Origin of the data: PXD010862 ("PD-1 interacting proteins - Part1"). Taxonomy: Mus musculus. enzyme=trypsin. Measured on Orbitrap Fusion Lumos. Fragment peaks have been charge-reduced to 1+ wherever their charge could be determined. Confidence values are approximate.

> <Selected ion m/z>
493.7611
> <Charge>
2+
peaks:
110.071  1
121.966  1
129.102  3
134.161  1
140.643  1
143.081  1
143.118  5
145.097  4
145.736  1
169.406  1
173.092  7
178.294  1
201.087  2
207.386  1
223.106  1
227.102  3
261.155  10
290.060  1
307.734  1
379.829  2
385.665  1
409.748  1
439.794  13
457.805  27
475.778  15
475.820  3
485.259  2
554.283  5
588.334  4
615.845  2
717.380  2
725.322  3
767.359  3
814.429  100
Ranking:
1. ATPEIVDNK: very strong, 99%
Modifications: none | Formula: C42H71N11O16 | Theoretical neutral mass: 985.5080 Da | Precursor error: -0.4 ppm | Cleavages seen: 4 of 8 | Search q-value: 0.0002 | Protein's organism: Mus musculus | Neutral mass: 985.508 Da | Stretches of unproven order: A1-T2, I5-D7, N8-K9
Matched peaks: [(129.102, "y1-H2O"), (145.097, "a2"), (173.092, "b2"), (227.102, "int. PE"), (261.155, "y2"), (554.283, "int. PEIVD"), (588.334, "y5"), (717.380, "y6"), (814.429, "y7")]